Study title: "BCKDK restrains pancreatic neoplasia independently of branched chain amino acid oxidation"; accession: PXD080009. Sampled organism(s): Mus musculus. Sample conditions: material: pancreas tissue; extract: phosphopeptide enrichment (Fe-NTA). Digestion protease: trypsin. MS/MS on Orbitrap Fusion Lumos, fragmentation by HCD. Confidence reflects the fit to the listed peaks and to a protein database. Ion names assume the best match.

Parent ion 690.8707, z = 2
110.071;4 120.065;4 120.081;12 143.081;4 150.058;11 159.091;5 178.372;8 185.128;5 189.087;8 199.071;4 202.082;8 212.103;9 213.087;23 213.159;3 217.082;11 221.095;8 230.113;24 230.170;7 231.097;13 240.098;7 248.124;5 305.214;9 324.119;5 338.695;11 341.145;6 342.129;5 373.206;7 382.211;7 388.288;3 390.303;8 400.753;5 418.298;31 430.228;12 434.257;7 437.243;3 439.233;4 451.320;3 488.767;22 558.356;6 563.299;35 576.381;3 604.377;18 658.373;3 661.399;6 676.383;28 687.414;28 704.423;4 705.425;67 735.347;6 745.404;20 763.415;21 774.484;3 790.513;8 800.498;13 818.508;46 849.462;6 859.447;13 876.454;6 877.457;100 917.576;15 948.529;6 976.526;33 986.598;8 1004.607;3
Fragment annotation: b5 at 877.457 | b2 at 563.299 | b6 at 976.526 | b3 at 676.383 | b4 at 763.415 | b4-H2O at 745.404 | b5-H2O at 859.447 | y1 at 150.058 | intact tag at 305.214 | y2 at 221.095 | b1 at 434.257 | a6 at 948.529 | a5 at 849.462 | b3-H2O at 658.373
Top candidate: (+304.21)-EELSNVLAAM
How sure: firm
Calculated mass: 1379.7291 Da
Intensity explained: 36%
Cleavages seen: 8 of 9
Source protein: Large ribosomal subunit protein eL36 (Rpl36, P47964)
Location: 88-97
Taxon: Mus musculus
Precursor neutral mass: 1379.727 Da
Residues whose order the peaks leave open: L7-A8